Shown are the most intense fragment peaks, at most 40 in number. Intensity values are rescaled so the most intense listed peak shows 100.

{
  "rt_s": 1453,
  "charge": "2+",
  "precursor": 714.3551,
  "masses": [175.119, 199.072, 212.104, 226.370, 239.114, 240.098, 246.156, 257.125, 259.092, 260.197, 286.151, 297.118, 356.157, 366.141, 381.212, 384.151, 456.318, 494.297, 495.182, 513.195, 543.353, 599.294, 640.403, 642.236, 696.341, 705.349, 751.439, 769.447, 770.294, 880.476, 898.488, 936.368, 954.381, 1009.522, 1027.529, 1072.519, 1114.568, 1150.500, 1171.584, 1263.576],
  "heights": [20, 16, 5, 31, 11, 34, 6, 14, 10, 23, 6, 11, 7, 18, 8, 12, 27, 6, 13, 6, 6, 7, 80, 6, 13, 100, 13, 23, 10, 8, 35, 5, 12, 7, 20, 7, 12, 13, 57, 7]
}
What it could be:
1) QQGSEEEPSPVLK [0.99]
Modifications: none; Molecular formula: C60H98N16O24; Monoisotopic mass: 1426.6940 Da; Explained intensity: 79%; Cleavages seen: 9 of 12; Species: Homo sapiens
Marked peaks: y2 = 260.197; y4 = 456.318; y5 = 543.353; y6 = 640.403; y7 = 769.447; y8 = 898.488; y9 = 1027.529; y10 = 1114.568; y11 = 1171.584; b2 = 257.125; y7-H2O = 751.439; y8-H2O = 880.476; y9-H2O = 1009.522; b2-H2O = 239.114; b2-NH3 = 240.098; b3-NH3 = 297.118; b4-NH3 = 384.151; b5-NH3 = 513.195; b6-NH3 = 642.236; b7-H2O = 770.294; b9-H2O = 954.381; b11-H2O = 1150.500; b12-H2O = 1263.576; a3 = 286.151; prec-H2O++ = 705.349; internal-EE = 259.092; internal-PSPV = 381.212; internal-PSPVL = 494.297

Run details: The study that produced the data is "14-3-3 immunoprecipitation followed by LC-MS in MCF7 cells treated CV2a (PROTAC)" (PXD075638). Taxon: Homo sapiens. Conditions of this sample: strain: MCF7; material: cells; extract: pan-14-3-3 immunoprecipitation. Digested with trypsin. Which instrument and fragmentation? Orbitrap Exploris 480 and HCD.